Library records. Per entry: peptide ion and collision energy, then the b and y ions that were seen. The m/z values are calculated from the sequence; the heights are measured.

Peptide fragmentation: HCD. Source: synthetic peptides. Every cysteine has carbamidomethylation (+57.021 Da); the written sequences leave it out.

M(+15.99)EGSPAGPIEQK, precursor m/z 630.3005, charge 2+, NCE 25
147.113  39 "y1"; 275.171  71 "y2"; 277.085  282 "b2"
334.107  87 "b3"; 404.214  82 "y3"; 420.235  92 "y8^2+"
421.139  460 "b4"; 463.751  11 "y9^2+"; 492.261  9 "y10^2+"
517.298  7 "y4"; 518.192  6 "b5"; 556.783  4 "y11^2+"
614.351  92 "y5"; 646.250  34 "b7"; 671.372  228 "y6"
742.409  57 "y7"; 839.462  999 "y8"; 856.387  52 "b9"
926.494  145 "y9"; 983.516  370 "y10"; 985.430  42 "b10"
1112.558  41 "y11"; 1113.488  29 "b11"

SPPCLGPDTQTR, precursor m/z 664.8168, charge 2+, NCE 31
175.119  34 "y1"; 185.092  270 "b2"; 276.167  6 "y2"
282.145  43 "b3"; 404.225  7 "y3"; 442.175  85 "b4"
505.273  171 "y4"; 524.248  21 "y9^2+"; 555.260  105 "b5"
572.774  327 "y10^2+"; 612.281  56 "b6"; 621.301  726 "y11^2+"
717.353  203 "y6"; 774.374  566 "y7"; 824.361  6 "b8"
887.458  247 "y8"; 1047.489  186 "y9"; 1144.542  999 "y10"

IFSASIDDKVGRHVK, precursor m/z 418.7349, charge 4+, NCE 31
147.113  834 "y1"; 246.181  191 "y2"; 261.160  181 "b2"
313.523  56 "y8^3+"; 389.560  58 "y10^3+"; 412.267  280 "y7^2+"
419.229  236 "b4"; 469.780  441 "y8^2+"; 527.294  701 "y9^2+"
583.836  249 "y10^2+"; 596.363  256 "y5"; 619.345  70 "b6"
627.352  999 "y11^2+"; 662.870  694 "y12^2+"; 695.431  221 "y6"
706.386  678 "y13^2+"; 1053.580  136 "y9"

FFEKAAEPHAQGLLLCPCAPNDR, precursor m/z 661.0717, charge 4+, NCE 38
175.119  487 "y1"; 251.124  56 "y4^2+"; 290.146  37 "y2"
295.144  177 "b2"; 404.189  42 "y3"; 415.185  265 "y7^2+"
424.187  105 "b3"; 495.200  53 "y8^2+"; 501.242  648 "y4"
529.259  135 "b9^2+"; 552.282  52 "b4"; 564.777  107 "b10^2+"
572.279  427 "y5"; 623.319  108 "b5"; 628.807  117 "b11^2+"
657.317  508 "b12^2+"; 694.356  52 "b6"; 713.859  341 "b13^2+"
714.348  381 "b19^3+"; 732.309  268 "y6"; 770.401  216 "b14^2+"
823.398  198 "b7"; 829.362  999 "y7"; 989.393  79 "y8"

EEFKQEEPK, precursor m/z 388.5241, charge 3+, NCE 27
122.586  9 "y2^2+"; 147.113  199 "y1"; 244.166  999 "y2"
259.092  33 "b2"; 315.658  9 "y5^2+"; 331.661  8 "b5^2+"
373.208  64 "y3"; 379.706  427 "y6^2+"; 453.240  461 "y7^2+"
502.251  142 "y4"; 517.761  28 "y8^2+"; 630.309  244 "y5"
662.314  67 "b5"; 758.404  50 "y6"

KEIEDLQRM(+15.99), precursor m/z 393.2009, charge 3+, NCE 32
166.053  560 "y1"; 282.152  17 "y4^2+"; 322.154  388 "y2"
371.229  674 "b3"; 450.213  999 "y3"; 500.271  158 "b4"
563.297  120 "y4"; 615.298  599 "b5"; 678.324  45 "y5"
728.383  36 "b6"

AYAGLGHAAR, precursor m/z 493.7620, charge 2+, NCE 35
175.119  103 "y1"; 235.108  469 "b2"; 246.156  60 "y2"
256.140  119 "y5^2+"; 306.145  53 "b3"; 312.682  78 "y6^2+"
317.193  99 "y3"; 341.193  222 "y7^2+"; 363.166  68 "b4"
376.712  333 "y8^2+"; 454.252  138 "y4"; 458.243  113 "y9^2+"
511.274  598 "y5"; 624.358  152 "y6"; 681.379  662 "y7"
741.368  7 "b8"; 752.416  999 "y8"; 915.480  31 "y9"

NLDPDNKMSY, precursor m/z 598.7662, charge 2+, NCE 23
182.081  154 "y1"; 228.134  688 "b2"; 269.113  169 "y2"
343.161  280 "b3"; 399.193  5 "b7^2+"; 400.154  6 "y3"
427.689  129 "y7^2+"; 440.214  5 "b4"; 464.713  7 "b8^2+"
485.203  77 "y8^2+"; 508.229  44 "b9^2+"; 528.249  20 "y4"
541.745  13 "y9^2+"; 642.292  50 "y5"; 757.319  27 "y6"
797.379  20 "b7"; 854.371  999 "y7"; 928.419  145 "b8"
969.398  628 "y8"; 1015.451  136 "b9"